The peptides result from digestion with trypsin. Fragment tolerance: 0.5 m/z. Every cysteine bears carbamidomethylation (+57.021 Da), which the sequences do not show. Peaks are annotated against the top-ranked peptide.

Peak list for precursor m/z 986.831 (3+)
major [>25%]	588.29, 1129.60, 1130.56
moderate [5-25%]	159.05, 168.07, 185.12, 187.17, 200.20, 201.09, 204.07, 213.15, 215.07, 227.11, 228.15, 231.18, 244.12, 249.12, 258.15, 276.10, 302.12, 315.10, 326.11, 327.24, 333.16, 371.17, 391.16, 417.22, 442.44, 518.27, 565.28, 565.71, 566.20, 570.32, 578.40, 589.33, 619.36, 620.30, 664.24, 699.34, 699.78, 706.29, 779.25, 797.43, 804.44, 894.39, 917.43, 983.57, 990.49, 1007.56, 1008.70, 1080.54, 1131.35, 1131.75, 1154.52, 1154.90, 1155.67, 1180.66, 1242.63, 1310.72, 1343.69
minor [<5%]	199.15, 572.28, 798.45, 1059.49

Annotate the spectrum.
333.16 y2 | 588.29 y5 | 804.44 y7 | 917.43 y8 | 1129.60 y10 | 565.28 y10^2+ | 1242.63 y11 | 1343.69 y12 | 258.15 b2 | 371.17 b3 | 518.27 b4 | 619.36 b5 | 706.29 b6 | 1007.56 b9 | 1154.52 b10 | 699.78 b12^2+ | 315.10 y2-18 | 417.22 y3-17 | 570.32 y5-18 | 990.49 b9-17 | 159.05 immonium W | 589.33 y5 isotope | 1008.70 b9 isotope | 1130.56 y10 isotope

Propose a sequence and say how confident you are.
KEIFTSTSIFQDAFTIPDISEPGTWK - confident

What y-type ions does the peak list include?
y2, y5, y7, y8, y10, y11 and y12.

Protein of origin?
Complement C4-B (C4b, P01029), residues 187 to 212; number of other genes with the same peptide: 5.

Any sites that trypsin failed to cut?
The sequence shows 1: after K1.

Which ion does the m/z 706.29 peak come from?
m/z 706.29 is identified as b6, representing the first 6 residues (KEIFTS), charge 1+.